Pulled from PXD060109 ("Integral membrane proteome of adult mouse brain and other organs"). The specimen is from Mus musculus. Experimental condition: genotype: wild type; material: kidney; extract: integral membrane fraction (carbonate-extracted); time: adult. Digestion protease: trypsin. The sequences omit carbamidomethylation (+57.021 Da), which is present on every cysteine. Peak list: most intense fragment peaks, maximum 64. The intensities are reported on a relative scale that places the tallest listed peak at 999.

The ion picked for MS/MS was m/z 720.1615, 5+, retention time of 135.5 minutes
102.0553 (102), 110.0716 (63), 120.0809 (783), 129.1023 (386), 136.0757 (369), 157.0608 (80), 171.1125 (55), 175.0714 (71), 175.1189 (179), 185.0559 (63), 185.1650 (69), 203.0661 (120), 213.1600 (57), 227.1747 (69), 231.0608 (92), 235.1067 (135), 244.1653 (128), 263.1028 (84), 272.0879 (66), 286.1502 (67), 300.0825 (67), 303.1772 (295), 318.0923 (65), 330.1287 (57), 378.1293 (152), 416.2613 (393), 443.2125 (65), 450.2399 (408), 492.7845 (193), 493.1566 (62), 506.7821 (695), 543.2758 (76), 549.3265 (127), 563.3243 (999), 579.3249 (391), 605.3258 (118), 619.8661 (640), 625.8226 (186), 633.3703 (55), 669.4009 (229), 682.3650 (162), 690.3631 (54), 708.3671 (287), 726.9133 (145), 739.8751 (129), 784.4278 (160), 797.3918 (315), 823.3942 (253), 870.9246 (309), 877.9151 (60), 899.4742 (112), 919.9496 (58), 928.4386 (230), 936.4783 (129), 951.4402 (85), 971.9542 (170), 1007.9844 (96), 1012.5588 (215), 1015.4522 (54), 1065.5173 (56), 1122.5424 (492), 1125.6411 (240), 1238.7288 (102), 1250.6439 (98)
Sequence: TPAHLLHEIILVDDSSDFDDLKGELDEYIQR - high
Modified residues: none
Formula: C159H246N40O55
Calculated mass: 3595.7682 Da
Bond coverage: 24 of 30
Species: Mus musculus
Observed mass: 3595.771 Da
Stretches of unproven order: T1-L6, H7-E8
Identified fragments: 175.12 = y1; 303.18 = y2; 416.26 = y3; 579.32 = y4; 708.37 = y5; 823.39 = y6; 936.48 = y7; 1065.52 = y8; 1122.54 = y9; 1250.64 = y10; 625.82 = y10++; 682.37 = y11++; 739.88 = y12++; 797.39 = y13++; 870.92 = y14++; 928.44 = y15++; 971.95 = y16++; 633.37 = b6; 899.47 = b8; 450.24 = b8++; 1012.56 = b9; 506.78 = b9++; 1125.64 = b10; 563.32 = b10++; 1238.73 = b11; 619.87 = b11++; 669.40 = b12++; 726.91 = b13++; 784.43 = b14++; 286.15 = y2-NH3; 690.36 = y5-H2O; 171.11 = a2; 157.06 = internal SS-H2O; 175.07 = internal SS; 185.06 = internal DS-H2O; 185.17 = internal LV-CO; 203.07 = internal DS; 213.16 = internal LV; 227.17 = internal LL; 231.06 = internal DD; 235.11 = internal DF-CO; 263.10 = internal DF; 300.08 = internal DDS-H2O; 318.09 = internal DDS; 330.13 = internal VDD; 378.13 = internal DFD; 443.21 = internal LVDD; 493.16 = internal DFDD; 102.06 = imm(E); 110.07 = imm(H); 120.08 = imm(F); 136.08 = imm(Y)